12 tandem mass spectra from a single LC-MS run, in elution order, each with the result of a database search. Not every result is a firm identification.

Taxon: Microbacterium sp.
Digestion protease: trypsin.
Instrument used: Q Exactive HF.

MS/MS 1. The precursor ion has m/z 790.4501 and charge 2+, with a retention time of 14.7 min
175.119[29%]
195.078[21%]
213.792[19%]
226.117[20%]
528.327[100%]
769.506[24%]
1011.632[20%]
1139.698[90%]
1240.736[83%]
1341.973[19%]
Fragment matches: 175.119 -> y1, 195.078 -> b2-NH3, 226.117 -> PQ internal, 528.327 -> y5, 769.506 -> y7, 1011.632 -> y9, 1139.698 -> y11, 1240.736 -> y12
Putative peptide: NPQTGAEIKIPAGKR
Match probability: 0.90
Theoretical neutral mass: 1578.8842 Da
Precursor error: +0.9 ppm
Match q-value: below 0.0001

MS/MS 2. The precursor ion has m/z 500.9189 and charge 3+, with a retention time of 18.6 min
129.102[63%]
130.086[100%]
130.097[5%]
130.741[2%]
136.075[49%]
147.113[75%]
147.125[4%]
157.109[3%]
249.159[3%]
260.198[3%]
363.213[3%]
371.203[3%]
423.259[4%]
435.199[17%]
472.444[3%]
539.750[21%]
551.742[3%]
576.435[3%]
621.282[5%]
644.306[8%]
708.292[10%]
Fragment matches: 129.102 -> y1-H2O, 130.086 -> y1-NH3, 136.075 -> Y immonium, 147.113 -> y1, 260.198 -> y2, 371.203 -> DRV internal, 423.259 -> y3, 435.199 -> b3, 539.750 -> b9^2+, 621.282 -> b10^2+, 708.292 -> b6
Putative peptide: RYDTGDRVDYIK
Match probability: 0.90
Theoretical neutral mass: 1499.7369 Da
Precursor error: -1.3 ppm
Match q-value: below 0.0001

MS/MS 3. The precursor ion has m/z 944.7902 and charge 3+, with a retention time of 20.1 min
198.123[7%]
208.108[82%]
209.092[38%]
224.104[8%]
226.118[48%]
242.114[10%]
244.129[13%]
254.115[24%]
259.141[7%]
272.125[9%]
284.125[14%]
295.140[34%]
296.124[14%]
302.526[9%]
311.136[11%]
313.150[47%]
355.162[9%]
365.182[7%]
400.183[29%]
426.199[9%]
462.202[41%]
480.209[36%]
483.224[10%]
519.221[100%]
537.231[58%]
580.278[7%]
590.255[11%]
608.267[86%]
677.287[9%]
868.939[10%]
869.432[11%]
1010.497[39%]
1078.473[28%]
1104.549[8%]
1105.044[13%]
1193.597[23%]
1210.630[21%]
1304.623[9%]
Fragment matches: 198.123 -> a2, 208.108 -> b2-H2O, 209.092 -> b2-NH3, 224.104 -> PSG-H2O internal, 226.118 -> b2, 242.114 -> PSG internal, 254.115 -> SPS-H2O internal, 272.125 -> SPS internal, 284.125 -> PAD internal, 295.140 -> b3-H2O, 296.124 -> b3-NH3, 313.150 -> b3, 355.162 -> PADA internal, 400.183 -> PSGAS internal, 426.199 -> PSPSG internal, 480.209 -> b5-NH3, 537.231 -> b6-NH3, 608.267 -> b7-NH3, 868.939 -> y18^2+, 1010.497 -> y21^2+, 1078.473 -> b12-H2O, 1104.549 -> y23^2+, 1105.044 -> y23^2+ isotope, 1193.597 -> y12-NH3, 1210.630 -> y12
Putative peptide: QPSPSGASTPADAAPASEPASAGSPRPQSR
Match probability: 0.60

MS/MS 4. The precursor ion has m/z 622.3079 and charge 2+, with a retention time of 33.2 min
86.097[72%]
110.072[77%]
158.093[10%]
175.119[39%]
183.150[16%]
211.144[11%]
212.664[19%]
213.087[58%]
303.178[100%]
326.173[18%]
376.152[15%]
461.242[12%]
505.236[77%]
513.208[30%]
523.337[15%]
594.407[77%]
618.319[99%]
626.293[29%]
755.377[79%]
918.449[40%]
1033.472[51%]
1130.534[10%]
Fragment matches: 86.097 -> L/I immonium, 110.072 -> H immonium, 158.093 -> y1-NH3, 175.119 -> y1, 183.150 -> a2, 211.144 -> b2, 213.087 -> PD internal, 303.178 -> y3, 326.173 -> b3, 376.152 -> PDY internal, 505.236 -> y5, 513.208 -> PDYH internal, 618.319 -> y6, 626.293 -> b5, 755.377 -> y7, 918.449 -> y8, 1033.472 -> y9, 1130.534 -> y10
Putative peptide: LPDYHLSDAGR
Match probability: 0.99
Theoretical neutral mass: 1242.5993 Da
Precursor error: +1.6 ppm
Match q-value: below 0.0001

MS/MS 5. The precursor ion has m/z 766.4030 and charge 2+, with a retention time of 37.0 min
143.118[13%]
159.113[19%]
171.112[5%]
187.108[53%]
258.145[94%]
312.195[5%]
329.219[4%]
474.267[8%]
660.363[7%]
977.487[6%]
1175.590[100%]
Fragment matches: 143.118 -> VA-CO internal, 159.113 -> a2, 171.112 -> VA internal, 187.108 -> b2, 258.145 -> b3, 474.267 -> y4, 660.363 -> y6, 977.487 -> y9, 1175.590 -> y11
Putative peptide: SVAVPTTTDSVPTTR
Match probability: 0.90
Theoretical neutral mass: 1530.7890 Da
Precursor error: +1.6 ppm
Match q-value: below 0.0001

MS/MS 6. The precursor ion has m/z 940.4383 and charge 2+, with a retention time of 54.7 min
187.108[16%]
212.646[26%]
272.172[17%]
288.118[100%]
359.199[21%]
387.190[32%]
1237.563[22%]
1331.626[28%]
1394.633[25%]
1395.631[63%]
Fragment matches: 187.108 -> VS internal, 272.172 -> y2, 288.118 -> b3, 359.199 -> y3, 387.190 -> b4, 1394.633 -> y14
Putative peptide: TADVVSAALDDM[Oxidation]SGATSPR
Match probability: 0.90
Theoretical neutral mass: 1878.8629 Da
Precursor error: -0.5 ppm
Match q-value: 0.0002

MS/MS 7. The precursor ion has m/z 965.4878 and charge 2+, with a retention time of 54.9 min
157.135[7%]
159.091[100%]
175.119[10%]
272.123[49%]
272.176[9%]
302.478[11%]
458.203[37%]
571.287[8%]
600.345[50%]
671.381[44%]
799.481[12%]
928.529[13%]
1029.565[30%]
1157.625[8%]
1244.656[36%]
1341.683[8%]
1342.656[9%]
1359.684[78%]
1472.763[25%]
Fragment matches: 159.091 -> W immonium, 175.119 -> y1, 272.123 -> b3, 458.203 -> b4, 571.287 -> b5, 600.345 -> y5, 671.381 -> y6, 799.481 -> y7, 1029.565 -> y9, 1157.625 -> y10, 1244.656 -> y11, 1341.683 -> y12-H2O, 1342.656 -> y12-NH3, 1359.684 -> y12, 1472.763 -> y13
Putative peptide: DGVWIDSQTEKAPNLTR
Match probability: 0.99
Theoretical neutral mass: 1928.9592 Da
Precursor error: +1.0 ppm
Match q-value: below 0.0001

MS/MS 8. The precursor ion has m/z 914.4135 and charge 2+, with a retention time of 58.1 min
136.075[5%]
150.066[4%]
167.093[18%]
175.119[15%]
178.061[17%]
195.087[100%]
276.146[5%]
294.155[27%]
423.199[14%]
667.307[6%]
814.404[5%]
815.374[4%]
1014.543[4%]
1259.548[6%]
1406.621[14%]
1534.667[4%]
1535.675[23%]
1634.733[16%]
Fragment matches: 136.075 -> Y immonium, 167.093 -> a2, 195.087 -> b2, 276.146 -> b3-H2O, 294.155 -> b3, 423.199 -> b4, 667.307 -> y6, 1534.667 -> y13
Putative peptide: GHVEFDEVTFGYNGEK
Match probability: 0.90
Theoretical neutral mass: 1826.8111 Da
Precursor error: +0.7 ppm
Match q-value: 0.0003

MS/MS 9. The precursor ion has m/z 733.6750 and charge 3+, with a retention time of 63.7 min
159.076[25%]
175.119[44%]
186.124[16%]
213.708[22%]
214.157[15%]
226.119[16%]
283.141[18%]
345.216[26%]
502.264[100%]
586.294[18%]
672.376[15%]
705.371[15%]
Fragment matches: 175.119 -> y1, 186.124 -> b2, 502.264 -> y4, 672.376 -> y6
Putative peptide: GKTVFYPM[Oxidation]GWDDNGLPTER
Match probability: 0.60

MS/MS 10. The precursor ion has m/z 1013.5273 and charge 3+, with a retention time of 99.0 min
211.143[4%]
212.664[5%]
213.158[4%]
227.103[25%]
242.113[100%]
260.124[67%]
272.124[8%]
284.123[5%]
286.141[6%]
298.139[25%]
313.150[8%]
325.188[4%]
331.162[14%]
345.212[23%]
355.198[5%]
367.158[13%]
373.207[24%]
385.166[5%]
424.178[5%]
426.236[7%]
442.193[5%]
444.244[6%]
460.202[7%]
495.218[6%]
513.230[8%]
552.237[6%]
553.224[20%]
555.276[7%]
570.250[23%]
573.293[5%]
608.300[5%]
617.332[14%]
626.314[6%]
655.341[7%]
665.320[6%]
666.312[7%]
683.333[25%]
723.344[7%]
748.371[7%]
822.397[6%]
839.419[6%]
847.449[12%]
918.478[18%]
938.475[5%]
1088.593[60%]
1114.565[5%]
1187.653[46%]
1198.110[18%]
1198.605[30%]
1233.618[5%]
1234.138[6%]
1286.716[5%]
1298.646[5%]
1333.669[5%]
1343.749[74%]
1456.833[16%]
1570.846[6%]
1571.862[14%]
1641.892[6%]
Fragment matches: 242.113 -> b3-H2O, 260.124 -> b3, 272.124 -> AEA internal, 284.123 -> PAD internal, 345.212 -> a4, 355.198 -> b4-H2O, 373.207 -> b4, 426.236 -> b5-H2O, 444.244 -> b5, 555.276 -> b6-H2O, 573.293 -> b6, 626.314 -> b7-H2O, 1198.110 -> y21^2+, 1198.605 -> y21^2+ isotope, 1233.618 -> y22^2+, 1333.669 -> y24^2+
Putative peptide: STAIAEAPADTTEETGIQSFIVTFNIRR
Match probability: 0.60
Probably mixed in: PEASANIGVVGLAVMGSNLAR, charge 2, m/z 1013.54; its peaks: 227.103 -> b2, 298.139 -> b3, 570.250 -> b6, 617.332 -> y6, 683.333 -> b7, 748.371 -> y7, 839.419 -> b9, 918.478 -> y9, 1187.653 -> y12, 1286.716 -> y13, 1343.749 -> y14, 1456.833 -> y15

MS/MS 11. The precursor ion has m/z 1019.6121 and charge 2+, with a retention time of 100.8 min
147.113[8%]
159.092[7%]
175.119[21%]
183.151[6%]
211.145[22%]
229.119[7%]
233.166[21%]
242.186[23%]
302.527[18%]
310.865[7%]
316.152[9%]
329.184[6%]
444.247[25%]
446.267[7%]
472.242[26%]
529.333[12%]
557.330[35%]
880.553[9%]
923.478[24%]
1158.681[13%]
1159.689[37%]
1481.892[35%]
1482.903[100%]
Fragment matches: 147.113 -> y1, 242.186 -> b2, 316.152 -> SDI internal, 329.184 -> y3-H2O, 444.247 -> b4, 446.267 -> y4, 529.333 -> a5, 557.330 -> b5, 880.553 -> b8, 1158.681 -> y12, 1481.892 -> y15
Putative peptide: LKSDIPLIGSGLTLALVEAK
Match probability: 0.90
Theoretical neutral mass: 2037.2085 Da
Precursor error: +0.5 ppm
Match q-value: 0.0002

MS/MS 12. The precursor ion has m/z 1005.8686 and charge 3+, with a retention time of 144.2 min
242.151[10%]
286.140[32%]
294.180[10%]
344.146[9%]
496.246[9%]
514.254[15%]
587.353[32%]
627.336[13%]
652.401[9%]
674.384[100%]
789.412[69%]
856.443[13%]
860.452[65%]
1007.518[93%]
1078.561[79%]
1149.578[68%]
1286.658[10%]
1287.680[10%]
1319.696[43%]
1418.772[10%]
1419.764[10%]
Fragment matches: 242.151 -> GLA internal, 286.140 -> b3, 294.180 -> y5^2+, 344.146 -> DLD internal, 496.246 -> b5-H2O, 514.254 -> b5, 587.353 -> y5, 627.336 -> b6, 674.384 -> y6, 789.412 -> y7, 856.443 -> b9, 860.452 -> y8, 1007.518 -> y9, 1078.561 -> y10, 1149.578 -> y11, 1286.658 -> b13, 1319.696 -> y13, 1418.772 -> y14, 1419.764 -> y14 isotope
Putative peptide: GLDLDLSAASELTPTLVGLAAFADSPTTIR
Match probability: 0.90
Theoretical neutral mass: 3014.5812 Da
Precursor error: +0.9 ppm
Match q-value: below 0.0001